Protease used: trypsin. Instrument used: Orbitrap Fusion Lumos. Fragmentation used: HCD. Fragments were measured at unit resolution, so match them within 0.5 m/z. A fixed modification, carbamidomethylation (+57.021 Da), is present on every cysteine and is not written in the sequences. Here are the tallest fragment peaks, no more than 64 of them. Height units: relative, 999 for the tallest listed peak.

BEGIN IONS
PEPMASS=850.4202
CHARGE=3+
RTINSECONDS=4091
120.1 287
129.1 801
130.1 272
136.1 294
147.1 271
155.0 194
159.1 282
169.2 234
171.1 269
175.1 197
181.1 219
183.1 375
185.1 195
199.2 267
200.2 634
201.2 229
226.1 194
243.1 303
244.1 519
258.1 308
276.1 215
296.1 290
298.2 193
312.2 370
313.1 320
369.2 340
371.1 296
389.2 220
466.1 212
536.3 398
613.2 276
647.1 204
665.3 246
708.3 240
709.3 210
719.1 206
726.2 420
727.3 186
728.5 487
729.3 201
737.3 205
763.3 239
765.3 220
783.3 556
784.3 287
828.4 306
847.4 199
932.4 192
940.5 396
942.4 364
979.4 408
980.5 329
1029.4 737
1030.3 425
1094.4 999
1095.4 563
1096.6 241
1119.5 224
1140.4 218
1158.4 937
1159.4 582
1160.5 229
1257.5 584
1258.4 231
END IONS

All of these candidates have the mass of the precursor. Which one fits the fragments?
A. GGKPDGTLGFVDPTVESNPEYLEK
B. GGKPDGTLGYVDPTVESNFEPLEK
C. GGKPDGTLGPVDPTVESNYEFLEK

Choose C, GGKPDGTLGPVDPTVESNYEFLEK. Matched fragment ions of the b and y series: 10 for A, 12 for B and 18 for C.

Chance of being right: 99%
Assignments:
- y1, 147.1
- b3, 243.1
- y2, 276.1
- y3-H2O, 371.1
- y3, 389.2
- y4, 536.3
- b7, 613.2
- y5, 665.3
- b8-H2O, 708.3
- b8, 726.2
- b8 13C, 727.3
- y12++, 728.5
- b9-H2O, 765.3
- b9, 783.3
- b9 13C, 784.3
- y6, 828.4
- y7, 942.4
- b11, 979.4
- y8, 1029.4
- y8 13C, 1030.3
- b12, 1094.4
- b12 13C, 1095.4
- y9-H2O, 1140.4
- y9, 1158.4
- y9 13C, 1159.4
- y10, 1257.5
- y10 13C, 1258.4